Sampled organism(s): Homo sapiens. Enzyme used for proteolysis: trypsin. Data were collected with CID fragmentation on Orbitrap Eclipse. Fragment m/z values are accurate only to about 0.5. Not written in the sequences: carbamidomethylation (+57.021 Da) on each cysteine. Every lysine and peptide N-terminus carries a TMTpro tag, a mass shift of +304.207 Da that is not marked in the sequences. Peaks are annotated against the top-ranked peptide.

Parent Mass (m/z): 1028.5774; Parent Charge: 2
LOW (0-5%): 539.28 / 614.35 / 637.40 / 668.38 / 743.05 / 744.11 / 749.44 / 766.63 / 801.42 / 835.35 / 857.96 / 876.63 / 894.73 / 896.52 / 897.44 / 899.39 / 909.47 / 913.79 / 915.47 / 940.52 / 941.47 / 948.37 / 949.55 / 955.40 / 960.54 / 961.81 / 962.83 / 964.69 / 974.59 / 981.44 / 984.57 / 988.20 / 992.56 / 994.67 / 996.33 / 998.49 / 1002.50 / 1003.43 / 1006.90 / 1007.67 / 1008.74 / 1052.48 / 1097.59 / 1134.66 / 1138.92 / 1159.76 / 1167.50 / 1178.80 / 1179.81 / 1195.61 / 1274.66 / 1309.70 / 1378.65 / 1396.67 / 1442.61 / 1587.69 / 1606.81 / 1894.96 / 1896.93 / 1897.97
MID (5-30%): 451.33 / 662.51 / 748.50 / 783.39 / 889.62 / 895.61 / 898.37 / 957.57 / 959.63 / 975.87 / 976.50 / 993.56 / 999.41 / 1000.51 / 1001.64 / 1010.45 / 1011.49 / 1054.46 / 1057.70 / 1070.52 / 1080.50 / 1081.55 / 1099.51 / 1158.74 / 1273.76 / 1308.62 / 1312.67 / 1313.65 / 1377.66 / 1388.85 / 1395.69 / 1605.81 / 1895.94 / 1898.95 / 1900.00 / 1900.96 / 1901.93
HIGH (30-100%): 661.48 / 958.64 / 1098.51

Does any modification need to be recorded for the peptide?
No, none to report.

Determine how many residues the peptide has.
Residues: 13.

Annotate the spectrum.
451.33 y1 +K
661.48 y3 +PL
748.50 y4 +S
958.64 y6 +PL
1057.70 y7 +V
1158.74 y8 +T
1273.76 y9 +D
637.40 y9 2+
1388.85 y10 +D
539.28 b2 +SF
668.38 b3 +E
783.39 b4 +D
898.37 b5 +D
999.41 b6 +T
1098.51 b7 +V
1195.61 b8 +P
1308.62 b9 +L
1395.69 b10 +S
1605.81 b12 +PL
940.52 y6-H2O
981.44 b6-H2O
1080.50 b7-H2O
1377.66 b10-H2O
1070.52 a7
662.51 y3 M+1
749.44 y4 M+1
899.39 b5 M+1
941.47 y6-H2O M+1
959.63 y6 M+1
1000.51 b6 M+1
1081.55 b7-H2O M+1
1099.51 b7 M+1
1159.76 y8 M+1
1274.66 y9 M+1
1309.70 b9 M+1
1378.65 b10-H2O M+1
1396.67 b10 M+1
1606.81 b12 M+1

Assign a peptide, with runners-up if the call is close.
SFEDDTVPLSPLK 0.99

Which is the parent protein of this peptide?
Gamma-adducin (ADD3, Q9UEY8), residues 414 to 426.

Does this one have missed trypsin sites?
No.